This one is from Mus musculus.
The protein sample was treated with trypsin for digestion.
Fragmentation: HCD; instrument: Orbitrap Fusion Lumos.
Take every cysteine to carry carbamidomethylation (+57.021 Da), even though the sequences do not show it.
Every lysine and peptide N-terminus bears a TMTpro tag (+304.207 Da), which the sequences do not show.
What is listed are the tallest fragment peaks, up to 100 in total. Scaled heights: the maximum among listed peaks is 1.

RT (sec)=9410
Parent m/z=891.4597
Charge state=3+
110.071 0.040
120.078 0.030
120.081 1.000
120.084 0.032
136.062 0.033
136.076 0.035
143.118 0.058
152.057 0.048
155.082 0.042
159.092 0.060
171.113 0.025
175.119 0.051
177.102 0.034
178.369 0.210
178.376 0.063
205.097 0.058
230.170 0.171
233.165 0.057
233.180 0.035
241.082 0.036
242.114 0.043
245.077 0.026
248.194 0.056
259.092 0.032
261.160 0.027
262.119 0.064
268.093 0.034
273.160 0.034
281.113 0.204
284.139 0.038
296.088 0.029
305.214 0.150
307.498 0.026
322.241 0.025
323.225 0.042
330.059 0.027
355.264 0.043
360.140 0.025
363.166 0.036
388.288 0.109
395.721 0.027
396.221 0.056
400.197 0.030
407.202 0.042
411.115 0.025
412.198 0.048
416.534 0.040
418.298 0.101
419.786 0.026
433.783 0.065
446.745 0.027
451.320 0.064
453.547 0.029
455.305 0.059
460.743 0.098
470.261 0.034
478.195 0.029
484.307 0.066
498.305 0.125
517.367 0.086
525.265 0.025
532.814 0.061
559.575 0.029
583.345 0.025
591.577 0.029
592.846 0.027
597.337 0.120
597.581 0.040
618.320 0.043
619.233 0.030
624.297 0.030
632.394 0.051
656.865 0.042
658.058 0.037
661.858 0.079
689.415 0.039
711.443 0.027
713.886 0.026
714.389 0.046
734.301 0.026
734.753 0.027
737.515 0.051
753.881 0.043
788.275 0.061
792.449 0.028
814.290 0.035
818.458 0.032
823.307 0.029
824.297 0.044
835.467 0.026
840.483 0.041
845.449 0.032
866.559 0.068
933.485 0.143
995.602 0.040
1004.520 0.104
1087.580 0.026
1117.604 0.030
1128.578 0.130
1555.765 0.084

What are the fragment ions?
175.119: y1+ | 618.320: y5+ | 845.449: y7+ | 1128.578: y9+ | 1555.765: y13+ | 418.298: b1+ | 517.367: b2+ | 632.394: b3+ | 689.415: b4+ | 818.458: b5+ | 933.485: b6+ | 1004.520: b7+ | 1117.604: b8+ | 400.197: y3-H2O+ | 159.092: imm(W) | 305.214: cleaved tag

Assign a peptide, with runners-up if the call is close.
- IVN[Deamidated]GEDAIPGSWPWQVSLQDR: 0.99

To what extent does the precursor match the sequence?
Using the theoretical m/z of 891.4595, one obtains an error of +0.2 ppm.

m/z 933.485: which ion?
The signal at m/z 933.485 corresponds to b6+, namely the first 6 residues (IVNGED), charge 1+.

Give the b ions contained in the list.
b1, b2, b3, b4, b5, b6, b7 and b8.